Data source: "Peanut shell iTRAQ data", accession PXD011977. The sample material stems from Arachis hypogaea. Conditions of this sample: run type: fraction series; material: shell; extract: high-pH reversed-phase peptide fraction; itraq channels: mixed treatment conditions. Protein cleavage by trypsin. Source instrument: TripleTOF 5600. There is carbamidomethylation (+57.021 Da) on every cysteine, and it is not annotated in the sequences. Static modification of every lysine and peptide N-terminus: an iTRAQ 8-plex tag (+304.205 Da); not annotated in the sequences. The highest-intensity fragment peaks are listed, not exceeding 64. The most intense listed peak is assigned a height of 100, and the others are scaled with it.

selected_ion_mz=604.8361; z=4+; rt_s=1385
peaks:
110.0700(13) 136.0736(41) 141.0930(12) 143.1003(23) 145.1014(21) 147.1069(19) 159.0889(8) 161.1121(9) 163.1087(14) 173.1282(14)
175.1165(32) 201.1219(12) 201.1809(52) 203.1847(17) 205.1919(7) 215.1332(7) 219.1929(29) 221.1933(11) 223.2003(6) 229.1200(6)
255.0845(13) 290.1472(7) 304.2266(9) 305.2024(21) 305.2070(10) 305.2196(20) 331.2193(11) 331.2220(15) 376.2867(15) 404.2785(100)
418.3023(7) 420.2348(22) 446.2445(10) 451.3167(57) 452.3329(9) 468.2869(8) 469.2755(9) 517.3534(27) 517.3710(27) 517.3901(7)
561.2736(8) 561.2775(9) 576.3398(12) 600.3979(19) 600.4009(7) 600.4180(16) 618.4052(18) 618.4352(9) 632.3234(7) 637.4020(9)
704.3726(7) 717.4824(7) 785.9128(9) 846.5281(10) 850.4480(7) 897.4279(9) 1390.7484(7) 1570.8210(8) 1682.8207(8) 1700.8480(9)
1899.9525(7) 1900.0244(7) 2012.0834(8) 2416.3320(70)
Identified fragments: b1 404.2785, precursor 2416.3320, imm Y 136.0736, y1 175.1165, b2 517.3710, b3 618.4052, a1 376.2867, y2 331.2193, y3 446.2445, b5 846.5281, y10++ 785.9128, y4 561.2736, y11-NH3 1682.8207, y10 1570.8210, y13 1899.9525, y11++ 850.4480, b3-H2O 600.4009, y9-NH3 1390.7484, b4 717.4824, y9++ 704.3726
Top hit: VITVEYAIKDDDDRR
ID confidence: secure
Other candidates: none
Modifications: only the fixed ones
Observed mass: 2415.315 Da